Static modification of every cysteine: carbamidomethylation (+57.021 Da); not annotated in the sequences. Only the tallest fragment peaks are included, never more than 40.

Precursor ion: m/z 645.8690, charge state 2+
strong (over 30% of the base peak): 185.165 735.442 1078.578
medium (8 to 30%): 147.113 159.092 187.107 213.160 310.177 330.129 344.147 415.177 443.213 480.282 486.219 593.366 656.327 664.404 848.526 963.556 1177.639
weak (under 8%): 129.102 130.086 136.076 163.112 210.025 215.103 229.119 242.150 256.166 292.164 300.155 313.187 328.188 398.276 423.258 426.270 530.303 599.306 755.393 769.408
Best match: IVDDLAALGLYK
ID confidence: very high
Other contenders: none in contention
Mods: none
Formula: C60H99N13O18
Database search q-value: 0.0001
Observed mass: 1289.723 Da
Stretches of unproven order: none
Annotation:
129.102,y1-H2O
130.086,y1-NH3
136.076,Imm-Y
147.113,y1
185.165,a2
187.107,internal-VD-CO
213.160,b2
215.103,internal-VD
229.119,internal-DL
242.150,internal-ALG
256.166,internal-LAA
292.164,y2-H2O
300.155,internal-DLA
310.177,y2
313.187,internal-AALG
328.188,b3
330.129,internal-VDD
344.147,internal-DDL
423.258,y3
443.213,b4
480.282,y4
593.366,y5
664.404,y6
735.442,y7
848.526,y8
963.556,y9
1078.578,y10
1177.639,y11

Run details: The protein sample was treated with trypsin for digestion. Instrument: Q Exactive; fragmentation: HCD.